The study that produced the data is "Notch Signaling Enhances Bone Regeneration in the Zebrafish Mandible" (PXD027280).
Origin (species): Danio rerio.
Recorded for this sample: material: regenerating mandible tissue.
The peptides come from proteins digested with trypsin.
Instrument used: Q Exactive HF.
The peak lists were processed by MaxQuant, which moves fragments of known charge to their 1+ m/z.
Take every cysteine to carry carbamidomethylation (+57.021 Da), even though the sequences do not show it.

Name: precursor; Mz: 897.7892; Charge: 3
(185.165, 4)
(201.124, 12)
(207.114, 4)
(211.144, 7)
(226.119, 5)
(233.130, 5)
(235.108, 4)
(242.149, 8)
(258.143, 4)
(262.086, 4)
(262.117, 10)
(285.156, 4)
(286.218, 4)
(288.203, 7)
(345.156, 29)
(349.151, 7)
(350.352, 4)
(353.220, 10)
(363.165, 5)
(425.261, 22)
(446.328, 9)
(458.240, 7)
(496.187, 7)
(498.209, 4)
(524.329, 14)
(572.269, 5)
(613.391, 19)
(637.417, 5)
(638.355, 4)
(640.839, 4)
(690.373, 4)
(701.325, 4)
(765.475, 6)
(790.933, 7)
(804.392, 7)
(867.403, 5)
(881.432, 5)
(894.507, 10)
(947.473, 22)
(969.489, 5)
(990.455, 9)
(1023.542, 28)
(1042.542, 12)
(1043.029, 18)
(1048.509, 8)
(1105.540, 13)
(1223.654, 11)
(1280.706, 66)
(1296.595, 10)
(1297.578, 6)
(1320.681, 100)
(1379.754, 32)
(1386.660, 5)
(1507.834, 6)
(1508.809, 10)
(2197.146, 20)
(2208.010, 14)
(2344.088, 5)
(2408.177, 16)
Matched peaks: a2+ (207.11); b2+ (235.11); internal-GSL (258.14); internal-LNG (285.16); y2+ (288.20); b3+ (349.15); y3+ (425.26); b4+ (496.19); y4+ (524.33); y5+ (637.42); y11++ (640.84); y12++ (690.37); y6+ (765.48); y7+ (894.51); y8+ (1023.54); y10+ (1223.65); y11+ (1280.71); y12+ (1379.75); y13+ (1507.83)
Sequence: YANM[+15.9949]LNGYQLQVGSLEEQLVHLR
Reliability: very strong, 99%
Not ruled out: nothing close
Precursor error: -1.1 ppm
Matched intensity: 35%
Bond coverage: 14 of 22
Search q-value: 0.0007
Protein's organism: Danio rerio